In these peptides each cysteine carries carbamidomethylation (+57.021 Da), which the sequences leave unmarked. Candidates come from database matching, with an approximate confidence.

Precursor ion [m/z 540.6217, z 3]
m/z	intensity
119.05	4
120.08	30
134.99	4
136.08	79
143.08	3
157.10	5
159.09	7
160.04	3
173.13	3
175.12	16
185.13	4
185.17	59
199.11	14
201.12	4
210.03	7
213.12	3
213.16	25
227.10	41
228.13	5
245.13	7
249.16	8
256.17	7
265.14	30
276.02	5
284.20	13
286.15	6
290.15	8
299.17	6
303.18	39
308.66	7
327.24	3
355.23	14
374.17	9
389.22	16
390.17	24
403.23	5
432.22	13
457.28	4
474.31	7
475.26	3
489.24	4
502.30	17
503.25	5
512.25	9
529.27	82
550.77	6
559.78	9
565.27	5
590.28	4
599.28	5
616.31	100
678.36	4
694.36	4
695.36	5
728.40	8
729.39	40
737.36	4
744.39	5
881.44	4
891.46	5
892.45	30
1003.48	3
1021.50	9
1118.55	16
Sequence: VIAAFPEYLSPEQR
Match confidence: 0.99
PTMs: none; Monoisotopic mass: 1618.8355 Da; Share of listed intensity explained: 88%; Source protein: Isocitrate dehydrogenase [NADP] (idh, A0A0S4KL79); Organism: Candidatus Nitrospira; Measured neutral mass: 1618.843 Da
Peak labels:
imm. F 120.08
imm. Y 136.08
int(AA) 143.08
int(LS-CO) 173.13
y(1)+ 175.12
int(IA) 185.13
a(2)+ 185.17
int(PE-CO) 199.11
int(LS) 201.12
b(2)+ 213.16
int(PE) 227.10
int(FP) 245.13
int(IAA) 256.17
y(4)++ 265.14
b(3)+ 284.20
y(2)-NH3+ 286.15
int(AAF) 290.15
y(2)+ 303.18
y(5)++ 308.66
a(4)+ 327.24
b(4)+ 355.23
int(FPE) 374.17
int(PEY) 390.17
int(IAAF) 403.23
y(3)+ 432.22
a(5)+ 474.31
b(5)+ 502.30
int(PEYL) 503.25
y(4)-NH3+ 512.25
y(4)+ 529.27
y(9)-H2O++ 550.77
y(9)++ 559.78
int(PEYLS) 590.28
y(5)-NH3+ 599.28
y(5)+ 616.31
b(7)+ 728.40
y(6)+ 729.39
b(8)+ 891.46
y(7)+ 892.45
y(8)-H2O+ 1003.48
y(8)+ 1021.50
y(9)+ 1118.55

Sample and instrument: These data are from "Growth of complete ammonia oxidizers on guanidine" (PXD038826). The sample originates from Candidatus Nitrospira inopinata. The protease used was trypsin. For these measurements the instrument was Q Exactive HF and fragmentation was done by HCD.